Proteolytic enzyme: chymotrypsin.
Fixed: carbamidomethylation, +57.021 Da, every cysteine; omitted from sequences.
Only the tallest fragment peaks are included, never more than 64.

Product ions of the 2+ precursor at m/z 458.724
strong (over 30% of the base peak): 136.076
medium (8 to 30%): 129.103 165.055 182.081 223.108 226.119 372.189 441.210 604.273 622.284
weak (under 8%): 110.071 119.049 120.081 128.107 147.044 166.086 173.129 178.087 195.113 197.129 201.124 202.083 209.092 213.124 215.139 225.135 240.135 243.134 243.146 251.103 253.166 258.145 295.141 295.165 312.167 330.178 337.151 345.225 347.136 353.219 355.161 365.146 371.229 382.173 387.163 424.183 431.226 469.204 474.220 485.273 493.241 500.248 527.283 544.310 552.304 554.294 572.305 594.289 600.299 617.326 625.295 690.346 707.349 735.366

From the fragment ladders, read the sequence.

Precursor (2+) at m/z 458.724: neutral mass 915.433 Da.

We read the y series from the C-terminus, starting from water plus a proton (19.018):
y1 182.081: +163.063 = Y
y2 295.165: +113.084 = L/I
y4 552.304: +257.139 = a mass that would fit E + K, or R + T
The whole peptide (MH+) lies 364.14 above the last y ion, matching unidentified residues

The b ladder begins at 1.007 (a proton) and is read from the N-terminus:
b2 251.103: +250.096 = a mass that would fit S + Y
b3 365.146: +114.043 = N
b4 493.241: +128.095 = K
b5 622.284: +129.043 = E
b6 735.366: +113.082 = L/I
Difference between MH+ less water and the last b ion: 163.06 = Y

So far the sequence reads <gap 250.096>NKELY, with masses in place of the unread parts. Read L as L or I.

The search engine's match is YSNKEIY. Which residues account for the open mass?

250.096 Da is YS, whose residues add up to 250.095.
Calculated mass 915.434 Da; observed 915.433 Da.

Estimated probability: 98%
Fragment ions:
immonium Y 136.076
y1 182.081
b5 622.284
a2 223.108
int NKE 372.189
b5-H2O 604.273
int NK 243.146
int SNK 330.178
b4 493.241
int KE-H2O 240.135
b2 251.103
int KEI 371.229
int NKEI 485.273
y4 552.304
b3 365.146
b6 735.366
int SNK-H2O 312.167
int SN 202.083
a5 594.289
int KE 258.145
a3 337.151
b3-H2O 347.136
int EI 243.134
y2 295.165
int EI-CO 215.139
int KEI-H2O 353.219